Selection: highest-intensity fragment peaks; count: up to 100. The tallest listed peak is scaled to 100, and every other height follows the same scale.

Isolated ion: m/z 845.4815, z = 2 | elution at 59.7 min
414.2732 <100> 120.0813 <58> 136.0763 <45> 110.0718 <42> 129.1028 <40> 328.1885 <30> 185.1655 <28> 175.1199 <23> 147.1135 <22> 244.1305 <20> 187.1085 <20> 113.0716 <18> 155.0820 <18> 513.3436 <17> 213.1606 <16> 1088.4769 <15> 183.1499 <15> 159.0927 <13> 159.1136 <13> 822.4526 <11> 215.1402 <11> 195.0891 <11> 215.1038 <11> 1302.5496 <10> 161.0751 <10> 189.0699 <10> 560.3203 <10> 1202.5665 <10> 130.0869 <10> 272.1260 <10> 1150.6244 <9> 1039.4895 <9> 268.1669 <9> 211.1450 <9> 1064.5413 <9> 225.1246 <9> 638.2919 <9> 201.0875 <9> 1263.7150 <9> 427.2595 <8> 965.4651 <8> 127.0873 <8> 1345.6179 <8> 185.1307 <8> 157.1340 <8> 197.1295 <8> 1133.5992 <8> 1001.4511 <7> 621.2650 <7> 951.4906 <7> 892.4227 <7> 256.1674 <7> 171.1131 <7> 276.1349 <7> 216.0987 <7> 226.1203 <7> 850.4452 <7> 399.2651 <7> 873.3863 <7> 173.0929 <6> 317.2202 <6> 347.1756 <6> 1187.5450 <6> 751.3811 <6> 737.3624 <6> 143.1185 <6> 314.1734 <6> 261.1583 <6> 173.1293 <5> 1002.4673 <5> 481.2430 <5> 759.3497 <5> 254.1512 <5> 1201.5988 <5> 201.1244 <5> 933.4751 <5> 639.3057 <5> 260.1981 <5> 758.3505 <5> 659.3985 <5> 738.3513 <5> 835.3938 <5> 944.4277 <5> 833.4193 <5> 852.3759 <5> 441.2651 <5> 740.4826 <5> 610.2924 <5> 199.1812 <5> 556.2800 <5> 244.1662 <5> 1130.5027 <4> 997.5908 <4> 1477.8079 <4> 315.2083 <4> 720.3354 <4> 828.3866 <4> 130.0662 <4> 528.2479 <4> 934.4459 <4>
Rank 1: IVDVLH[+15.9949]EQNIVPGIK (70%)
Peak identities:
mz,ion
414.2732,y4
110.0718,immonium H
129.1028,y1-H2O
328.1885,b3
185.1655,a2
147.1135,y1
513.3436,y5
213.1606,b2
130.0869,y1-NH3
1150.6244,y10
268.1669,PGI internal
1064.5413,b9
1263.7150,y11
427.2595,b4
1133.5992,y10-NH3
399.2651,a4
317.2202,y3
314.1734,VDV internal
481.2430,DVLH[+15.9949] internal
254.1512,VPG internal
933.4751,b8-NH3
260.1981,y2
1477.8079,y13

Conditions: For digestion, trypsin was used. Fragmentation was carried out by HCD.